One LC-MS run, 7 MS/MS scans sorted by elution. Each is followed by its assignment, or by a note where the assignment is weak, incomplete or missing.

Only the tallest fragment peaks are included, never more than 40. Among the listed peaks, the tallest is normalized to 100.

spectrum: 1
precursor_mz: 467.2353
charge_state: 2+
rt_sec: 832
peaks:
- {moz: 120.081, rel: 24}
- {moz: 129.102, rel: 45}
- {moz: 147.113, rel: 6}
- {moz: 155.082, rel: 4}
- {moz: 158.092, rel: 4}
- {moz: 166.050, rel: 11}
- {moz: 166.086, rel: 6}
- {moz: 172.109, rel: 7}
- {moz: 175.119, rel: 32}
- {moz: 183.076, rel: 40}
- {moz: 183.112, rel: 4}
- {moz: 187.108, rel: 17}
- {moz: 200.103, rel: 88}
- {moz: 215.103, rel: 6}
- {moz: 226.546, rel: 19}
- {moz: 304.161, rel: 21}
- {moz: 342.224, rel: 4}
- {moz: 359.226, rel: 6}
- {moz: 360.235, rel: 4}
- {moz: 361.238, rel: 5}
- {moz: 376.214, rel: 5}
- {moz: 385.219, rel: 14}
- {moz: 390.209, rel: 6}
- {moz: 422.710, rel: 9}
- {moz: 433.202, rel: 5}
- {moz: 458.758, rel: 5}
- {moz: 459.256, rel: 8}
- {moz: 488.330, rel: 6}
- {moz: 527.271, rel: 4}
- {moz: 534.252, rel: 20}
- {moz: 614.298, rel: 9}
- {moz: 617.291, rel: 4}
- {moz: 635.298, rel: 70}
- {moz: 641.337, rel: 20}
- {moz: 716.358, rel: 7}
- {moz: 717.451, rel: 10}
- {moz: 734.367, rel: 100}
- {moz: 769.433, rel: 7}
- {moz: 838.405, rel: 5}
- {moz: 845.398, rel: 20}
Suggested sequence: AQVTTEER
Confidence: 0.99
Modifications: none
Chemical formula: C37H64N12O16
Fragment annotation: 175.12 -> y1; 304.16 -> y2; 433.20 -> y3; 534.25 -> y4; 635.30 -> y5; 734.37 -> y6; 200.10 -> b2; 158.09 -> y1-NH3; 617.29 -> y5-H2O; 716.36 -> y6-H2O; 845.40 -> y7-NH3; 422.71 -> y7-H2O^2; 183.08 -> b2-NH3; 172.11 -> a2

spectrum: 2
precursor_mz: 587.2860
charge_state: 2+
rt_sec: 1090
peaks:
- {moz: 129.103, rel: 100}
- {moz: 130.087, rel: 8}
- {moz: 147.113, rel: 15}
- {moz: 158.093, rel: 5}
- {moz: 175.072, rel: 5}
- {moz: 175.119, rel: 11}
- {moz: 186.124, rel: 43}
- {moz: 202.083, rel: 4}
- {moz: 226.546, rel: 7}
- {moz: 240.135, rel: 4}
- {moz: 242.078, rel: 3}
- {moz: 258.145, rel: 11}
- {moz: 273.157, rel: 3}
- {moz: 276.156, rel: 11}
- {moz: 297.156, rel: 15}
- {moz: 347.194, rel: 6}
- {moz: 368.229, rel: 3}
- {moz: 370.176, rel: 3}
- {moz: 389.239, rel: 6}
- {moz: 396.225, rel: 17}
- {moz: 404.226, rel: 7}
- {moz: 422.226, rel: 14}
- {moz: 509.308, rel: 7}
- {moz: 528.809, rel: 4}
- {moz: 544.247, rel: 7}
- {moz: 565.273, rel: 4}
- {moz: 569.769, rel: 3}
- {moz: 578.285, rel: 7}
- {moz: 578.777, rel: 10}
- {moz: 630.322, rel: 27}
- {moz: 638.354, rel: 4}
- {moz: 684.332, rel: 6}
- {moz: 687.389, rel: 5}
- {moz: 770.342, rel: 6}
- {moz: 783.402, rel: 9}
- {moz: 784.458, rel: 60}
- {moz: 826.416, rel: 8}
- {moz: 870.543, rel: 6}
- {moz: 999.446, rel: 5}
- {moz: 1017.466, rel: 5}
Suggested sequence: GGSEGRPEATGR
Confidence: 0.70
Other candidates: another sequence or form (prob. 0.30)
Fragment annotation: 175.12 -> y1; 404.23 -> y4; 630.32 -> y6; 422.23 -> y8^2; 202.08 -> b3; 544.25 -> b6; 770.34 -> b8; 999.45 -> b11; 158.09 -> y1-NH3; 826.42 -> y8-NH3; 578.29 -> parent-H2O^2; 578.78 -> parent-NH3^2

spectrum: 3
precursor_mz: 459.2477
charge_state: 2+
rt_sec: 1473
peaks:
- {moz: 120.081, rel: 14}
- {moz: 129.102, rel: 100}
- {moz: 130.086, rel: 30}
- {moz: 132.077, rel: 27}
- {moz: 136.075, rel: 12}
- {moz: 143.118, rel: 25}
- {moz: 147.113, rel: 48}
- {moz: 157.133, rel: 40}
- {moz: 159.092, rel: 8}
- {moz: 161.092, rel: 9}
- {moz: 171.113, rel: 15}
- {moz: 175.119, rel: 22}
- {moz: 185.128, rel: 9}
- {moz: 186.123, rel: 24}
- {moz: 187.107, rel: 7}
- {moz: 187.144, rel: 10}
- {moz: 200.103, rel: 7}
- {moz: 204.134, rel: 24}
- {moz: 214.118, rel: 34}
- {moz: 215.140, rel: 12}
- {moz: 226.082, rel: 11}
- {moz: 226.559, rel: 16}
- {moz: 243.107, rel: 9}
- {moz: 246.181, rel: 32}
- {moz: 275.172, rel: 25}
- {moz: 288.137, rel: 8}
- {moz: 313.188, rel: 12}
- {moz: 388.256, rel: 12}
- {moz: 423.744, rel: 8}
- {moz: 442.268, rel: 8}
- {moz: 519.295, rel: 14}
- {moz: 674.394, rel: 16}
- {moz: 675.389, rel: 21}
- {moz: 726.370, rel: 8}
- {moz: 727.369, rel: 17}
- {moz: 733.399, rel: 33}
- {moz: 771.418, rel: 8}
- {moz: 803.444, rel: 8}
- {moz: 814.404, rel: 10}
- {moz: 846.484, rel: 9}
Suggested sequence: NQGVMIAGK
Confidence: 0.99
Modifications: none
Chemical formula: C38H68N12O12S
Fragment annotation: 147.11 -> y1; 204.13 -> y2; 275.17 -> y3; 388.26 -> y4; 519.30 -> y5; 675.39 -> y7; 803.44 -> y8; 243.11 -> b2; 129.10 -> y1-H2O; 130.09 -> y1-NH3; 186.12 -> y2-H2O; 187.11 -> y2-NH3; 226.08 -> b2-NH3; 288.14 -> int. GVM

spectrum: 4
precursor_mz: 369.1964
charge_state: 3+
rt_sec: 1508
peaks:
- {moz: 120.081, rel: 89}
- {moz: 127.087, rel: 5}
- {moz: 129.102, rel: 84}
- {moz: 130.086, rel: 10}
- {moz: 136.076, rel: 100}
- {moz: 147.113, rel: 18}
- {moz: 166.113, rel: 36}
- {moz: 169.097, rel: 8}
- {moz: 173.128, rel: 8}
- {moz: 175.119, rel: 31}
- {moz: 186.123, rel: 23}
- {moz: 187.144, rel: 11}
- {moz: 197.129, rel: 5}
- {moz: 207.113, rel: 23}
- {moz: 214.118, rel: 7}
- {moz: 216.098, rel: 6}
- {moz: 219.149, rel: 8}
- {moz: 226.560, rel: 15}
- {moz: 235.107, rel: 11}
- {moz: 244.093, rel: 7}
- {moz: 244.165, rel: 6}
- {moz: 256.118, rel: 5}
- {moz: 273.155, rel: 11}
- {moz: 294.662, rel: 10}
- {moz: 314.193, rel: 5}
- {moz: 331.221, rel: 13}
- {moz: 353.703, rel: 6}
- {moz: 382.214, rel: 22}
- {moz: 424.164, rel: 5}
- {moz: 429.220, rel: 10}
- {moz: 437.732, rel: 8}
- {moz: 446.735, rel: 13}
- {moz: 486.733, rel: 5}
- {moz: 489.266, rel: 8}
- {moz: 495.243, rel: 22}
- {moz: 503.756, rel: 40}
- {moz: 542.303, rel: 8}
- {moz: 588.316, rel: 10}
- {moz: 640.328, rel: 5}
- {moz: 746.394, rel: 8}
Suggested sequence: VNEGFIDRR
Confidence: 0.99
Modifications: none
Chemical formula: C47H76N16O15
Fragment annotation: 175.12 -> y1; 331.22 -> y2; 166.11 -> y2^2; 353.70 -> y5^2; 382.21 -> y6^2; 446.74 -> y7^2; 503.76 -> y8^2; 214.12 -> b2; 314.19 -> y2-NH3; 429.22 -> y3-NH3; 542.30 -> y4-NH3; 746.39 -> y6-NH3; 437.73 -> y7-H2O^2; 495.24 -> y8-NH3^2; 186.12 -> a2; 216.10 -> int. NE-CO; 244.09 -> int. NE; 120.08 -> immonium F

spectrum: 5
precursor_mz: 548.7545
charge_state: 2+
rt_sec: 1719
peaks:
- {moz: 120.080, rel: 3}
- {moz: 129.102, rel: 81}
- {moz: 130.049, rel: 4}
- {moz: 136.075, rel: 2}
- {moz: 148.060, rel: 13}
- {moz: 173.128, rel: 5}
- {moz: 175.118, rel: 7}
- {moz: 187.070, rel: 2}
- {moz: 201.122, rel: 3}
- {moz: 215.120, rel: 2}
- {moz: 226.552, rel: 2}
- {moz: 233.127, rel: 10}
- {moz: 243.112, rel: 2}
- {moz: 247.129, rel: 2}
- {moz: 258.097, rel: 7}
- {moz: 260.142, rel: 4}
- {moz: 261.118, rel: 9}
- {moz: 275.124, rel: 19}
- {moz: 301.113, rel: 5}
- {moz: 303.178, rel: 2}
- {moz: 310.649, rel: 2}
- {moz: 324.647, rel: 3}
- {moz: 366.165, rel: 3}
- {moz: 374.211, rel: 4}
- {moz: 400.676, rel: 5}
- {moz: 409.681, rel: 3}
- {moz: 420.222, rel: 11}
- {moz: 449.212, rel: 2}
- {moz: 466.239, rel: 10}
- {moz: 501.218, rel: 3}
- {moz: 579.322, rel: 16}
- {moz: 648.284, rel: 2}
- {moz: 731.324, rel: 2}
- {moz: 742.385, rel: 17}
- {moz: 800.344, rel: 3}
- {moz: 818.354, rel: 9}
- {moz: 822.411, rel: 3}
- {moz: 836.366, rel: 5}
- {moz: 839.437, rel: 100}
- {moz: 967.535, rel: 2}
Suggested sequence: HHPEFTSIE
Confidence: 0.99
Modifications: none
Chemical formula: C49H69N13O16
Fragment annotation: 148.06 -> y1; 275.12 -> b2; 501.22 -> b4; 648.28 -> b5; 324.65 -> b5^2; 836.37 -> b7; 130.05 -> y1-H2O; 731.32 -> b6-H2O; 366.17 -> b6-H2O^2; 818.35 -> b7-H2O; 409.68 -> b7-H2O^2; 247.13 -> a2; 120.08 -> immonium F

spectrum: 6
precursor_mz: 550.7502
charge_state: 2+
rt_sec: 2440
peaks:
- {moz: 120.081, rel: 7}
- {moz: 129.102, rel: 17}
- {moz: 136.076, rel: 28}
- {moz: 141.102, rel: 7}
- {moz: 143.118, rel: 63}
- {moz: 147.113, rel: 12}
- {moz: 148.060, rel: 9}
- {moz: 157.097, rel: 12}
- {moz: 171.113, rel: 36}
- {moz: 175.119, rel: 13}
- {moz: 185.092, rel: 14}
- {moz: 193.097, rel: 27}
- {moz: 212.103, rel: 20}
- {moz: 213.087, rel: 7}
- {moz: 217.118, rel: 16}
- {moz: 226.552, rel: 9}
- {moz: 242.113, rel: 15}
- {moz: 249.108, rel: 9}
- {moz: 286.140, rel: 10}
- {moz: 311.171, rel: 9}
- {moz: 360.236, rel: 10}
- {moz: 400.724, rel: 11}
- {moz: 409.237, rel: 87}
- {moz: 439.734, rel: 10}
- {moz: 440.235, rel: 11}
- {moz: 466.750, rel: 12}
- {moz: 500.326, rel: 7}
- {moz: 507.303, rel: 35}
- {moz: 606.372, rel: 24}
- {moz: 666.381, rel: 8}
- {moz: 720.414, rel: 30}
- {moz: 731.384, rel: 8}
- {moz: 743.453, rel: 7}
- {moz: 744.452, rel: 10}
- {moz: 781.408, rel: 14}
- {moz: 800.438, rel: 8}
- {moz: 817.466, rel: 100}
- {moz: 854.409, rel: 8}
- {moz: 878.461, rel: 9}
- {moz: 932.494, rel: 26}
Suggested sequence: DGKLGMSYTE
Confidence: 0.40
Other candidates: another sequence or form (prob. 0.60)
Fragment annotation: 148.06 -> y1; 249.11 -> y2; 136.08 -> immonium Y

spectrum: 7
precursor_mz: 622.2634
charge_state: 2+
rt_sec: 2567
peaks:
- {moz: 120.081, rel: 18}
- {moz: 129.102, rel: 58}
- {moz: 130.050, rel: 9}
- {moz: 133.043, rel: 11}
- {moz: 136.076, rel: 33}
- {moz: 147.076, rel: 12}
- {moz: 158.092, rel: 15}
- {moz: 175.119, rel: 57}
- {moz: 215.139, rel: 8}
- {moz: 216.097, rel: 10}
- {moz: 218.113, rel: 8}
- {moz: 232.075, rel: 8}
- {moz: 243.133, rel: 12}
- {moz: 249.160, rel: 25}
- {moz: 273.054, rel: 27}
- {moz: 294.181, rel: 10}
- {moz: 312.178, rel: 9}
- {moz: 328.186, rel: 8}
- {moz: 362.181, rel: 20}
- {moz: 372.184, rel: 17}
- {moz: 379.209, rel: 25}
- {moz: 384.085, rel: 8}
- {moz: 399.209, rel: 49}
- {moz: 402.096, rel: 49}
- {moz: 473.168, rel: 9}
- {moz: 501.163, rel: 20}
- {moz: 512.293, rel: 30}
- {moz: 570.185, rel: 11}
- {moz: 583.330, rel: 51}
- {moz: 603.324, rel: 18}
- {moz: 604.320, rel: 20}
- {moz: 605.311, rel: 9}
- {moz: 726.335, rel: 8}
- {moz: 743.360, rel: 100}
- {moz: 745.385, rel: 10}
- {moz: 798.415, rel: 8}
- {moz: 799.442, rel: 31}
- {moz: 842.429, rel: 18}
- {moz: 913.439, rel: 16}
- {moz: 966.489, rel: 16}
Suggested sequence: C[+39.9949]EEVC[+57.0215]AISHR
Confidence: 0.75
Other candidates: another sequence or form (prob. 0.25)
Fragment annotation: 175.12 -> y1; 312.18 -> y2; 399.21 -> y3; 512.29 -> y4; 583.33 -> y5; 743.36 -> y6; 372.18 -> y6^2; 842.43 -> y7; 273.05 -> b2; 402.10 -> b3; 501.16 -> b4; 158.09 -> y1-NH3; 726.34 -> y6-NH3; 384.09 -> b3-H2O; 473.17 -> a4; 232.08 -> int. C[+57.0215]A; 133.04 -> immonium C(cam)

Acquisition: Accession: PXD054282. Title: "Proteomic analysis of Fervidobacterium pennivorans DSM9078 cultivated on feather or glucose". Taxon: Fervidobacterium pennivorans DSM 9078. The sample: strain: DSM 9078; genome: CP003260. The protease used was trypsin. Instrument of acquisition: Orbitrap Exploris 480.